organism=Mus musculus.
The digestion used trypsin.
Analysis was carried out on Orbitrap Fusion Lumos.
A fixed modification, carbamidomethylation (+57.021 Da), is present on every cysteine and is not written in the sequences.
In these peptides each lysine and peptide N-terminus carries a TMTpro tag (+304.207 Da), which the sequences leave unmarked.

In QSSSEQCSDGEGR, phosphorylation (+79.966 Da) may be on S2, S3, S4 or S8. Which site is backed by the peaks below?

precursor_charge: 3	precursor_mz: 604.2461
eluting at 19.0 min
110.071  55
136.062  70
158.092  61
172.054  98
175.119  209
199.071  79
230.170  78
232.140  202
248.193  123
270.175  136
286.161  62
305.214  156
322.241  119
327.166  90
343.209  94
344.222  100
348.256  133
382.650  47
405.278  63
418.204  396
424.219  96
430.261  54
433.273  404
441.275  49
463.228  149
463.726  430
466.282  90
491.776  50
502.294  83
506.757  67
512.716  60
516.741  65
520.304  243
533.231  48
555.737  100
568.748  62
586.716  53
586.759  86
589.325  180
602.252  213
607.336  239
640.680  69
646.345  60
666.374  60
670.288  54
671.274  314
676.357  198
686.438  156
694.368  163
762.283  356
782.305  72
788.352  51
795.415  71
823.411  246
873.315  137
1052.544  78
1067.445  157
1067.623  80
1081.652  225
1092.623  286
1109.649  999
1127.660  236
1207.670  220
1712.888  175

Modified at S8: QSSSEQCS[+79.9663]DGEGR. Agreement with b4 at 694.368 and b5 at 823.411 is found for S8 but not for S4. Agreement with b3 at 607.336, b4 at 694.368 and b5 at 823.411 is found for S8 but not for S3. Looking at b2 at 520.304, b3 at 607.336 and b5 at 823.411, the match is with S8, not with S2.

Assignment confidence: 0.99
Interpreted peaks: 158.092: y1-NH3; 175.119: y1; 232.140: y2; 305.214: whole tag; 405.278: a1; 418.204: y4; 433.273: b1; 502.294: b2-H2O; 520.304: b2; 533.231: y5; 589.325: b3-H2O; 602.252: y6-H3PO4; 607.336: b3; 666.374: a4; 676.357: b4-H2O; 694.368: b4; 762.283: y7-H3PO4; 795.415: a5; 823.411: b5